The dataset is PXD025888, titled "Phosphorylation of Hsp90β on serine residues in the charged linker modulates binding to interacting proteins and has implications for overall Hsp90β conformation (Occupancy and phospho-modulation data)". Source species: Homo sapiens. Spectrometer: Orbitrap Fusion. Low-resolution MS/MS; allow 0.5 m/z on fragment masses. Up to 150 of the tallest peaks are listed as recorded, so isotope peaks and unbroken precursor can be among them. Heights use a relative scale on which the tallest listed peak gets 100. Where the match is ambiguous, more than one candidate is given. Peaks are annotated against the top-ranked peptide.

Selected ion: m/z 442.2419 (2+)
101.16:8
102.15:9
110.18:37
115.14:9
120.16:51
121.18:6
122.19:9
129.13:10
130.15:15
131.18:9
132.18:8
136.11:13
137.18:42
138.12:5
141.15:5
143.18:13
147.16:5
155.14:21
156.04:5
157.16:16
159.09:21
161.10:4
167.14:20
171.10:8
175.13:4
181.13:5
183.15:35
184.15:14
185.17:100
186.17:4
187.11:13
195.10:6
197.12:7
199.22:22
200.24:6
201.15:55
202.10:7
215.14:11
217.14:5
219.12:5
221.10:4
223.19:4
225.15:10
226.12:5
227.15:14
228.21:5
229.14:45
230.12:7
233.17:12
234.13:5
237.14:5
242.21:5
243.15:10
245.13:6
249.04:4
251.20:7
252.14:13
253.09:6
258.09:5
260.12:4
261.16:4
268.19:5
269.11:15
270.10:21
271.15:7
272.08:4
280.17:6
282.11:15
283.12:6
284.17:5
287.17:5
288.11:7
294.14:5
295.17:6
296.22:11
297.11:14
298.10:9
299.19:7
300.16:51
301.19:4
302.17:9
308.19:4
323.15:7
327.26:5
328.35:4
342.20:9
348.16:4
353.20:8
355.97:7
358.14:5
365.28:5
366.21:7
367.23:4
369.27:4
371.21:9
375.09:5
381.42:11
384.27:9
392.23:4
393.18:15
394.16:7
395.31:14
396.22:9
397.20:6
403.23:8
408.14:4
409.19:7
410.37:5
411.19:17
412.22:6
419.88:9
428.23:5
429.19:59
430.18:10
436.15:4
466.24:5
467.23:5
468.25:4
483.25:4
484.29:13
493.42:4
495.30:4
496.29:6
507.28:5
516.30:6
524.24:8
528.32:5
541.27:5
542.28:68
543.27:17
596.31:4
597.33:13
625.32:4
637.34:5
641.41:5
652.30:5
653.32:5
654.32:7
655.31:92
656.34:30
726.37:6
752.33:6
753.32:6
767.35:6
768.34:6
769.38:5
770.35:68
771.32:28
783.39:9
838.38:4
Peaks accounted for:
y1-18: 167.14
y1: 185.17
a2: 201.15
b2: 229.14
y2-18: 282.11
y2: 300.16
b3: 342.20
y3-18: 411.19
y3: 429.19
y3 13C: 430.18
y4-18: 524.24
y4: 542.28
y4 13C: 543.27
y5-18: 637.34
y5: 655.31
y5 13C: 656.34
y6: 770.35
y6 13C: 771.32
Peptide call: LDLLEDR[+10.0083]
Confidence: 0.99
Close rivals: none
PTMs: a heavy SILAC label on R7
Chemical formula: C31[13C]6H64N6[15N]4O14
Matched intensity: 38%
Protein match: Neutral alpha-glucosidase AB (GANAB, Q14697)
Residues: 158-164
Protein's organism: Homo sapiens
Precursor neutral mass: 882.469 Da
Stretches of unproven order: none